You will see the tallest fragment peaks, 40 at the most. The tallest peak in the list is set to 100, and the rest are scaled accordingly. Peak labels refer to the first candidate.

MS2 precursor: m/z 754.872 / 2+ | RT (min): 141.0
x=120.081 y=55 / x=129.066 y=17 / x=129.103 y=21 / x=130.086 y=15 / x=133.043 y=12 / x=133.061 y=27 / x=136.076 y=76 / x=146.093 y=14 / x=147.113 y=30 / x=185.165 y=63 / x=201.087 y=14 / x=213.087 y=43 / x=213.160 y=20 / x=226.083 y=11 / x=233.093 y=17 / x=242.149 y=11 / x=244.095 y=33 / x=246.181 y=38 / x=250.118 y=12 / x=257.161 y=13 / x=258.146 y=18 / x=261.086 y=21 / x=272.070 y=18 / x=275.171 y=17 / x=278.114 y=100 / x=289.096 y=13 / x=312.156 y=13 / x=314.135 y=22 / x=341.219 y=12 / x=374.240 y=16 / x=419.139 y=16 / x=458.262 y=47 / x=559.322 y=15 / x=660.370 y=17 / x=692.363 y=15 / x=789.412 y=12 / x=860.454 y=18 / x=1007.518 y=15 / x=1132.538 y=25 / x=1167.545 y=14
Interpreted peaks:
- y1, 147.113
- y10, 1132.538
- b2, 278.114
- y1-H2O, 129.103
- y1-NH3, 130.086
- y2-H2O, 258.146
- b2-NH3, 261.086
- a2, 250.118
- PTD internal, 314.135
- imm Y, 136.076
Best candidate: YNVPTDEDSVLEK (0.90)
Matched intensity: 35%; Bond coverage: 3 of 12; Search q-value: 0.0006; Protein: Microtubule-associated protein (MAP4, A0ABI8AQJ9); Location: 618-630; Precursor neutral mass: 1507.729 Da; Order not fixed by the main ion series: Y1-N2, P4-E12

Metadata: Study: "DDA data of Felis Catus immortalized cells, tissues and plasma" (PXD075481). Taxonomy: Felis catus. Experimental condition: material: brain tissue; health: healthy. Protein cleavage by trypsin. Which instrument and fragmentation? Q Exactive HF and HCD.